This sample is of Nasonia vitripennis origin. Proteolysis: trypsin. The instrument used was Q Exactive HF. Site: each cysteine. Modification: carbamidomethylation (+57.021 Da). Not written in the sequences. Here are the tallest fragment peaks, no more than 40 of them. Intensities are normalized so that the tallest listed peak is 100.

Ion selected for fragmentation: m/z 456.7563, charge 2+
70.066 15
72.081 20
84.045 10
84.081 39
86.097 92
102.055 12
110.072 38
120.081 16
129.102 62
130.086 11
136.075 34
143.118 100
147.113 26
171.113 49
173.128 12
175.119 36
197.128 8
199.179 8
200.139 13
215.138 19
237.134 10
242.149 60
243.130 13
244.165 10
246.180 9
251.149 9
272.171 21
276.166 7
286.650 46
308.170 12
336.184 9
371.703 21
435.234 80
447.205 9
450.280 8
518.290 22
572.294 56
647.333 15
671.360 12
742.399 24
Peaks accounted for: 175.119 -> y(1)+ | 435.234 -> y(3)+ | 572.294 -> y(4)+ | 286.650 -> y(4)++ | 671.360 -> y(5)+ | 336.184 -> y(5)++ | 742.399 -> y(6)+ | 371.703 -> y(6)++ | 171.113 -> b(2)+ | 242.149 -> b(3)+ | 143.118 -> a(2)+ | 237.134 -> int VH | 308.170 -> int AVH | 70.066 -> Imm-P | 72.081 -> Imm-V | 86.097 -> Imm-L/I | 110.072 -> Imm-H | 136.075 -> Imm-Y
Interpretation: GIAVHPYR [very strong]
Modified residues: none | Calculated mass: 911.4977 Da | Precursor mass error: +0.3 ppm | Backbone bonds with an ion: 5 of 7 | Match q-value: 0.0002 | Observed mass: 911.498 Da